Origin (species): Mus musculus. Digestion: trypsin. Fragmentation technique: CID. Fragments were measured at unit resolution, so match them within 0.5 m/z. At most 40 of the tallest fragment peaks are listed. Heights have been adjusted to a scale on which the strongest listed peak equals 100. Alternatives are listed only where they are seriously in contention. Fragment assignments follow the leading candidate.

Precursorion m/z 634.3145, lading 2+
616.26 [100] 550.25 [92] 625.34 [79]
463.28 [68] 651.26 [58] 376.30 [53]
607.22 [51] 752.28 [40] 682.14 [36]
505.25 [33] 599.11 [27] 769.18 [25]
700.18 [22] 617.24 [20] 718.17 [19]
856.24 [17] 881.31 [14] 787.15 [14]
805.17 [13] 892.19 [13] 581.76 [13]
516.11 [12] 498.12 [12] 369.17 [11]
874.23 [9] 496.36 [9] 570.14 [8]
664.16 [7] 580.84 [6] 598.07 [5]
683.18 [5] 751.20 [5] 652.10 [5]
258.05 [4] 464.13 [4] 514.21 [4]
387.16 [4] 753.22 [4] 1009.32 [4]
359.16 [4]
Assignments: 376.30 [y(1)], 463.28 [y(2)], 550.25 [y(3)], 651.26 [y(4)], 752.28 [y(5)], 881.31 [y(6)], 1009.32 [y(7)], 505.25 [y(7)++], 570.14 [y(8)++], 387.16 [b(3)], 516.11 [b(4)], 718.17 [b(6)], 805.17 [b(7)], 892.19 [b(8)], 496.36 [y(7)-H2O++], 369.17 [b(3)-H2O], 498.12 [b(4)-H2O], 599.11 [b(5)-H2O], 700.18 [b(6)-H2O], 787.15 [b(7)-H2O], 874.23 [b(8)-H2O], 625.34 [precursor-H2O++], 464.13 [y(2) M+1], 652.10 [y(4) M+1], 753.22 [y(5) M+1]
Likeliest peptide: EEQETTSSK[+229.1629] (prob. 0.99)
Mods: a TMT 6/10/11-plex tag on K9 | Formula: C48[13C]4H87N12[15N]O23 | Calculated monoisotopic mass: 1266.6142 Da | Bonds covered: 8 of 8 | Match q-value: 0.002 | Source protein: Nucleoprotein TPR (Tpr, F6ZDS4) | Location: 641-649 | Precursor neutral mass: 1266.614 Da